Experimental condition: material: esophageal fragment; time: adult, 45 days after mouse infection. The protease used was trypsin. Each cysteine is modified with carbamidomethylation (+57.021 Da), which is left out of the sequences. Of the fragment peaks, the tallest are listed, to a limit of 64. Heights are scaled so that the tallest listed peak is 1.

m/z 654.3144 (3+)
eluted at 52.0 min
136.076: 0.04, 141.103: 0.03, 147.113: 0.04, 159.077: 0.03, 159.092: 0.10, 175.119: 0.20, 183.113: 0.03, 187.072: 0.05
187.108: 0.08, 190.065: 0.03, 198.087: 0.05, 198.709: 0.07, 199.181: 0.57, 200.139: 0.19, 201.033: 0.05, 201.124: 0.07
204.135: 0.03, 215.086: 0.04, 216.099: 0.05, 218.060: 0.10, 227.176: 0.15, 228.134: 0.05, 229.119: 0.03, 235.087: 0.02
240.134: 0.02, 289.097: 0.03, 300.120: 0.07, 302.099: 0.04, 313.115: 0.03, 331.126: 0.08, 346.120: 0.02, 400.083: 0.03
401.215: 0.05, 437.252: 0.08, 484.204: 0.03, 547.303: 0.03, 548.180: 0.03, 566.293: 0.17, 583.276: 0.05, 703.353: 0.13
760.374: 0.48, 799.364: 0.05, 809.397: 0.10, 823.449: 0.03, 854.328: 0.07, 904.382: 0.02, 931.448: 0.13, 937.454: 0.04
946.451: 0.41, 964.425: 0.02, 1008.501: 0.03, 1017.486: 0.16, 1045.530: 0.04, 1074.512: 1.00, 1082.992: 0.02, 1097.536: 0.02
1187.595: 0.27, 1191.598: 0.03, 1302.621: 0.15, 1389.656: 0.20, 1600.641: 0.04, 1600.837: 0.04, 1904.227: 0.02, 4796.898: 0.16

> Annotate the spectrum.
175.119 [y1] | 437.252 [y3] | 566.293 [y4] | 703.353 [y5] | 760.374 [y6] | 946.451 [y7] | 1017.486 [y8] | 1074.512 [y9] | 1187.595 [y10] | 1302.621 [y11] | 1389.656 [y12] | 227.176 [b2] | 199.181 [a2] | 190.065 [internal GC-28] | 198.087 [internal QS-18] | 201.124 [internal DI-28] | 216.099 [internal QS] | 218.060 [internal GC] | 229.119 [internal DI] | 289.097 [internal CQ] | 313.115 [internal QSD-18] | 331.126 [internal QSD] | 346.120 [internal GCQ] | 136.076 [immonium Y] | 159.092 [immonium W]

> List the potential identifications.
* LLGCQSDIGAWGHEYVR: 0.99

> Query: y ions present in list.
y1, y3, y4, y5, y6, y7, y8, y9, y10, y11 and y12.

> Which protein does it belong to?
26S proteasome non-ATPase regulatory subunit 2 (A0A3Q0KB89), residues 129 to 145.